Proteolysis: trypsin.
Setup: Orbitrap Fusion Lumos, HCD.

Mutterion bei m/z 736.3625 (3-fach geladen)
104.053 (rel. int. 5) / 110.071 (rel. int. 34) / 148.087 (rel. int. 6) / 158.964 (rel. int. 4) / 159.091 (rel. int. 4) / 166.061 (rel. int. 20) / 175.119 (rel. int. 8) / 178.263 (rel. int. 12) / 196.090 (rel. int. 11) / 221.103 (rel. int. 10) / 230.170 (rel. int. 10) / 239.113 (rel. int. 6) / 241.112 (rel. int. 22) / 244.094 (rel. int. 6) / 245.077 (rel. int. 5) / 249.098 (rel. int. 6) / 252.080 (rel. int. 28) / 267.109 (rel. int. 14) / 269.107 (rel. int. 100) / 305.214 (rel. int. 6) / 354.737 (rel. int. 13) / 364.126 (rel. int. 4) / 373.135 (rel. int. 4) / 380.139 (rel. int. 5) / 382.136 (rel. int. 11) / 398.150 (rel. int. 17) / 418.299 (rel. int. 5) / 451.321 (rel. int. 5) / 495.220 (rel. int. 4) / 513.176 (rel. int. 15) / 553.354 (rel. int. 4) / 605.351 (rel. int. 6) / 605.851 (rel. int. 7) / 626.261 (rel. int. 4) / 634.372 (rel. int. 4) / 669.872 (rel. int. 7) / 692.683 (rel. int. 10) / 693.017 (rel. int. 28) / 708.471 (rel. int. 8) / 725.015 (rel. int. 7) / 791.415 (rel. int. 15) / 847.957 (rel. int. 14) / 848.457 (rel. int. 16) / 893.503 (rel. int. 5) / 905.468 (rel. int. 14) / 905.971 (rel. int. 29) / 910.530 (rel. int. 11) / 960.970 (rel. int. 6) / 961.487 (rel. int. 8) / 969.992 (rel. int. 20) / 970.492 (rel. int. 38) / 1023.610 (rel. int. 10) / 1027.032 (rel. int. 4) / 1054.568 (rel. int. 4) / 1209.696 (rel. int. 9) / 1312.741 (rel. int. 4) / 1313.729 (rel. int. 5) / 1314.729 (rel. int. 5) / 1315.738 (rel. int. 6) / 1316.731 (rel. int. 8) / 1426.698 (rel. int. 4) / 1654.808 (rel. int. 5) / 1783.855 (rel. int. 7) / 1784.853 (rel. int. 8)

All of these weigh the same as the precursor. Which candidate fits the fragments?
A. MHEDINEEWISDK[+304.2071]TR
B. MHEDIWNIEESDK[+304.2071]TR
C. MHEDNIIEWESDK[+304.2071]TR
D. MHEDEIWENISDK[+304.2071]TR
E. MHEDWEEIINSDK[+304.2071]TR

It's A: MHEDINEEWISDK[+304.2071]TR.

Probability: 0.99
Assignments:
104.053,imm. M
110.071,imm. H
159.091,imm. W
175.119,y1
239.113,int HE-CO
241.112,a2
244.094,int NE
245.077,int ED
249.098,int HE-H2O
267.109,int HE
269.107,b2
305.214,whole tag
354.737,y3²⁺
364.126,int HED-H2O
373.135,int NEE
380.139,b3-H2O
382.136,int HED
398.150,b3
495.220,int HEDI
513.176,b4
605.351,y7²⁺
605.851,y7²⁺ 13C
626.261,b5
669.872,y8²⁺
692.683,y14³⁺
708.471,y3
791.415,y10²⁺
847.957,y11²⁺
848.457,y11²⁺ 13C
893.503,y5-NH3
905.468,y12²⁺
905.971,y12²⁺ 13C
910.530,y5
961.487,y13-NH3²⁺
969.992,y13²⁺
970.492,y13²⁺ 13C
1023.610,y6
1209.696,y7